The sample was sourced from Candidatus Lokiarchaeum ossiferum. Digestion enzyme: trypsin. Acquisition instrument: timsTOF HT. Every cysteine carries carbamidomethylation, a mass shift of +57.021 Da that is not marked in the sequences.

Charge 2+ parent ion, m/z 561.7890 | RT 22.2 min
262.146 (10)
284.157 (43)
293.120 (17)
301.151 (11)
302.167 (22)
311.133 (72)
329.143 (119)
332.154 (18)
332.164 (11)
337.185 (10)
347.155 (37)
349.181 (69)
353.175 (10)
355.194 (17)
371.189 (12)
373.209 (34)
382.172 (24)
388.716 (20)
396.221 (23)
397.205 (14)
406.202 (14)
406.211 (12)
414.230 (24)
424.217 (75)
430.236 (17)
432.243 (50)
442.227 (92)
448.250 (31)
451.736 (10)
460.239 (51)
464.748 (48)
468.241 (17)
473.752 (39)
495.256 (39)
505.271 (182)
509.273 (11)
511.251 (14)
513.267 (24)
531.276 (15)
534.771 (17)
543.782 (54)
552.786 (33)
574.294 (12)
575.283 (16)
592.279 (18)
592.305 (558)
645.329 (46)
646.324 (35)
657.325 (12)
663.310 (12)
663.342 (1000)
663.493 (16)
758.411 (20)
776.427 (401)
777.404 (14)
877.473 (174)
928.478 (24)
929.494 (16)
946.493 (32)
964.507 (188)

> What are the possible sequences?
SASTLASGVSSR (confidence 0.99)

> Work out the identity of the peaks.
y7 at 663.342, y6 at 592.305, y8 at 776.427, y10 at 964.507, y5 at 505.271, y9 at 877.473, b4-H2O at 329.143, b5-H2O at 442.227, y3 at 349.181, b5 at 460.239, a5 at 432.243, y7-H2O at 645.329, y10-H2O++ at 473.752, b4 at 347.155, int. ASTL at 373.209, p-H2O++ at 552.786, y10-H2O at 946.493, y4 at 448.250, b6-H2O at 513.267, y8-H2O at 758.411, y8++ at 388.716, y3-NH3 at 332.154, y4-H2O at 430.236, y6-NH3 at 575.283, b6 at 531.276, b8-H2O at 657.325, y6-H2O at 574.294, y11-H2O++ at 509.273

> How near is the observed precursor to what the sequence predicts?
The error is -3.8 ppm, given a calculated m/z of 561.7911.

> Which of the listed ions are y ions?
y3, y4, y5, y6, y7, y8, y9 and y10.

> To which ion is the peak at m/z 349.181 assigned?
Assignment for m/z 349.181: y3, i.e. the last 3 residues (SSR), charge 1+.

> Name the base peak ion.
m/z 663.342 = y7; the last 7 residues (ASGVSSR), charge 1+.